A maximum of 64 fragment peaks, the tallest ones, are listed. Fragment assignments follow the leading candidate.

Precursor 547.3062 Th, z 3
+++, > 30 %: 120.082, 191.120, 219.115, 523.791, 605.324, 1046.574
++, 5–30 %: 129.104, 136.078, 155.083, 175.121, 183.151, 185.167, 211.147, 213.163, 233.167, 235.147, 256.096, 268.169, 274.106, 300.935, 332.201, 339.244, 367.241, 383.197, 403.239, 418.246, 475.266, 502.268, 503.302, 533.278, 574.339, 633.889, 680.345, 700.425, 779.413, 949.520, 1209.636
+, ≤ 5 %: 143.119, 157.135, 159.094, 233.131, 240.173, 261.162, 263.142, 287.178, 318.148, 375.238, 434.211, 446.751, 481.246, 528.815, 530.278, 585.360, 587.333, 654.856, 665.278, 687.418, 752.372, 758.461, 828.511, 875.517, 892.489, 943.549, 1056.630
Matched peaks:
120.082: imm(F)
136.078: imm(Y)
155.083: int PG
175.121: y1
185.167: int IV-CO
191.120: a2
213.163: int IV
219.115: b2
233.167: int FI-CO
235.147: int VY-CO
261.162: int FI
263.142: int VY
268.169: int PGI
318.148: int YPG
332.201: b3
367.241: int PGIV
418.246: y3
446.751: y7 2+
475.266: y8 2+
523.791: y9 2+
533.278: y4
605.324: y10 2+
654.856: y11 2+
680.345: y5
779.413: y6
949.520: y8
1046.574: y9
1209.636: y10
Suggested sequence: AFIVYPGIVFDKDR (99%)
Modifications: none
Theoretical neutral mass: 1638.8770 Da
Precursor error: +12.1 ppm
Bonds covered: 11 of 13
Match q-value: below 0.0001
Neutral mass: 1638.897 Da
Residues whose order the peaks leave open: A1-F2, K12-D13

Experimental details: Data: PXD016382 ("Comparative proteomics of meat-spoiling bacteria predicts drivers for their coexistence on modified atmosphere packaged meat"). Protease: trypsin. Recorded with HCD fragmentation (instrument: Q Exactive HF-X).